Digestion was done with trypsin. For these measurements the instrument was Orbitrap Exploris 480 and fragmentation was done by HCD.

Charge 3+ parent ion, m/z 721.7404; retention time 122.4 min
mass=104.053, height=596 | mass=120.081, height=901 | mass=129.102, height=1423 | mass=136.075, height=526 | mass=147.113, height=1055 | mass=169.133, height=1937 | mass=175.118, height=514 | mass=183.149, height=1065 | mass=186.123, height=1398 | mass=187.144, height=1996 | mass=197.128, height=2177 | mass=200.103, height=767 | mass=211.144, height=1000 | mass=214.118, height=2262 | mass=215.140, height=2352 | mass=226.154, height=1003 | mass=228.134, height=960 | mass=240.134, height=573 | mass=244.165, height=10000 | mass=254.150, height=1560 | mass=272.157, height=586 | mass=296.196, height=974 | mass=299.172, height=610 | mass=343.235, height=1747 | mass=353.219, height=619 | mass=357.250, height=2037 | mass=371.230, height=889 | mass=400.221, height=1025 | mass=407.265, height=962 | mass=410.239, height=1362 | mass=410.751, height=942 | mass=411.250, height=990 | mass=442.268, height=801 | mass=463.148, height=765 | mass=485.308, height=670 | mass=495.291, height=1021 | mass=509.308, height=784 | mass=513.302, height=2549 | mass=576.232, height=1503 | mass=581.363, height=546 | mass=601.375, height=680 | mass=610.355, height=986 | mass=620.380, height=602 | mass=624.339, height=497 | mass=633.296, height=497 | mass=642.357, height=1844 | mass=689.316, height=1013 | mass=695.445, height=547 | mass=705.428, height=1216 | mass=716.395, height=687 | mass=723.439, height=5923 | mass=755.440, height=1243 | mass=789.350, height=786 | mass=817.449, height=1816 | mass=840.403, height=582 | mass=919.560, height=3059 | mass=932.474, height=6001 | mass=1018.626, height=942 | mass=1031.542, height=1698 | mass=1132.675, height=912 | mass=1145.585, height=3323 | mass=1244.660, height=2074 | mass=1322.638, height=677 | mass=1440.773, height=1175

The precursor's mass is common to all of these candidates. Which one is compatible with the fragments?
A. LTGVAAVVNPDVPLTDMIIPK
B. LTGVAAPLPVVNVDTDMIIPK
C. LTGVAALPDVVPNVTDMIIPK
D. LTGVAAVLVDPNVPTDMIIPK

B = LTGVAAPLPVVNVDTDMIIPK.

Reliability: confident
Annotated peaks: 147.113 [y1]; 244.165 [y2]; 357.250 [y3]; 601.375 [y5]; 716.395 [y6]; 817.449 [y7]; 932.474 [y8]; 1031.542 [y9]; 1145.585 [y10]; 1244.660 [y11]; 1440.773 [y13]; 215.140 [b2]; 272.157 [b3]; 371.230 [b4]; 442.268 [b5]; 513.302 [b6]; 610.355 [b7]; 723.439 [b8]; 919.560 [b10]; 1018.626 [b11]; 1132.675 [b12]; 129.102 [y1-H2O]; 226.154 [y2-H2O]; 400.221 [y7-H2O++]; 197.128 [b2-H2O]; 254.150 [b3-H2O]; 353.219 [b4-H2O]; 495.291 [b6-H2O]; 705.428 [b8-H2O]; 187.144 [a2]; 343.235 [a4]; 485.308 [a6]; 695.445 [a8]; 183.149 [int PL-CO]; 186.123 [int VN-CO]; 211.144 [int PL]; 214.118 [int VN]; 228.134 [int GVA]; 240.134 [int AAP]; 296.196 [int PVV]; 299.172 [int GVAA]; 407.265 [int PLPV]; 410.239 [int PVVN]; 463.148 [int DTDM]; 509.308 [int PVVNV]; 620.380 [int PLPVVN]; 104.053 [Imm-M]